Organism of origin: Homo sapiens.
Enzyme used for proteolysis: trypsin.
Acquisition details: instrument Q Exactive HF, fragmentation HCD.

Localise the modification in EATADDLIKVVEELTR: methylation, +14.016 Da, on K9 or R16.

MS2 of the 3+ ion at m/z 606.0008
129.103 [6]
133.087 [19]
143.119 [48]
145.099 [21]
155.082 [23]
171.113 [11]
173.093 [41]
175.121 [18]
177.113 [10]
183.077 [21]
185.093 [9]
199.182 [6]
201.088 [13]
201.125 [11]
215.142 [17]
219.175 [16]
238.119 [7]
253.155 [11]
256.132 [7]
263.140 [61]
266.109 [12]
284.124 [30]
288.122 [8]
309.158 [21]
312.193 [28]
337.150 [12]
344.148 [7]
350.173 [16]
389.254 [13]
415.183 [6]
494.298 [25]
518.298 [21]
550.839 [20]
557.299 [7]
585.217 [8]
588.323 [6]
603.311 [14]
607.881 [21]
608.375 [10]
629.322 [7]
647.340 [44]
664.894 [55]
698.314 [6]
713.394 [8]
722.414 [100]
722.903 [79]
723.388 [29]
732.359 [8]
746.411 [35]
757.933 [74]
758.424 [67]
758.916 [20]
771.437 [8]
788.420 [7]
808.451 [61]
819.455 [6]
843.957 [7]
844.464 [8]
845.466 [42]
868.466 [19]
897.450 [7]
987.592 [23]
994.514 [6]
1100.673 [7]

Site = K9; peptide = EATADDLIK(me)VVEELTR. The signal assigned to y5 at 647.340, y6 at 746.411 and y7 at 845.466 is compatible with K9 and not with R16.

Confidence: 90%
Interpreted peaks: 175.121: y1, 389.254: y3, 518.298: y4, 647.340: y5, 746.411: y6, 845.466: y7, 987.592: y8, 494.298: y8++, 1100.673: y9, 550.839: y9++, 664.894: y11++, 722.414: y12++, 757.933: y13++, 808.451: y14++, 843.957: y15++, 201.088: b2, 629.322: y5-H2O, 713.394: y12-H2O++, 183.077: b2-H2O, 284.124: b3-H2O, 585.217: b6-H2O, 698.314: b7-H2O, 173.093: a2, 215.142: internal LT, 288.122: internal TAD, 344.148: internal DDL, 415.183: internal ADDL, 844.464: y15++ M+1